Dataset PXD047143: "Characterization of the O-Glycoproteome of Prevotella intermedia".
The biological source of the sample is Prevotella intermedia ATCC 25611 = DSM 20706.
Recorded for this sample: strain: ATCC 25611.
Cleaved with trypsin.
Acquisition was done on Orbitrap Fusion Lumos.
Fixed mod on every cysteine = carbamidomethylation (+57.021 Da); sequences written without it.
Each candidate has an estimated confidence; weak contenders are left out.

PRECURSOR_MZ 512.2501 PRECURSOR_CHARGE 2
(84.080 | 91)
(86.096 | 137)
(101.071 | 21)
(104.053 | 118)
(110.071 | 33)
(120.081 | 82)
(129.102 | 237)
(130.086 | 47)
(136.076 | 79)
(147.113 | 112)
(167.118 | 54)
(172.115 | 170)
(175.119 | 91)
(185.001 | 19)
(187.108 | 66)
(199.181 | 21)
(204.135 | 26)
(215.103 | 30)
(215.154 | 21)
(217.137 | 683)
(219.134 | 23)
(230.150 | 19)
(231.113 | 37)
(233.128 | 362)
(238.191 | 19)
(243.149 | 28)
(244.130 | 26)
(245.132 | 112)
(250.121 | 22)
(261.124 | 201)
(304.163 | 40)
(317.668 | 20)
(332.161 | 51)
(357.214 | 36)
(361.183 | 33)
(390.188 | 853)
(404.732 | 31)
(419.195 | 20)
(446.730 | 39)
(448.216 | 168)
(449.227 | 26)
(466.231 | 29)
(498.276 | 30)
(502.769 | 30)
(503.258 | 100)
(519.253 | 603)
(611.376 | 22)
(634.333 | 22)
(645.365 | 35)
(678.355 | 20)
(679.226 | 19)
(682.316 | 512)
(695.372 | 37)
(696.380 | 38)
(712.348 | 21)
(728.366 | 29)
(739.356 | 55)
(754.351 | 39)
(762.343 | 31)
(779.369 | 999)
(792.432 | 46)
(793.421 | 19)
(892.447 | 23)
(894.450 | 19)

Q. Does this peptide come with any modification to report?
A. None.

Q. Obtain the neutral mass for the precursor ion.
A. 1022.486 Da, which is the difference m/z − 1.00728 multiplied by 2.

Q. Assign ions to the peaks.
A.
175.119	y(1)
304.163	y(2)
361.183	y(3)
448.216	y(4)
519.253	y(5)
682.316	y(6)
779.369	y(7)
390.188	y(7) 2+
892.447	y(8)
446.730	y(8) 2+
245.132	b(2)
762.343	y(7)-NH3
217.137	a(2)
233.128	internal PY-CO
261.124	internal PY
332.161	internal PYA
419.195	internal PYAS
86.096	immonium L/I
104.053	immonium M
136.076	immonium Y

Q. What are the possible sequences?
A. MLPYASGER
Assignment confidence: almost certain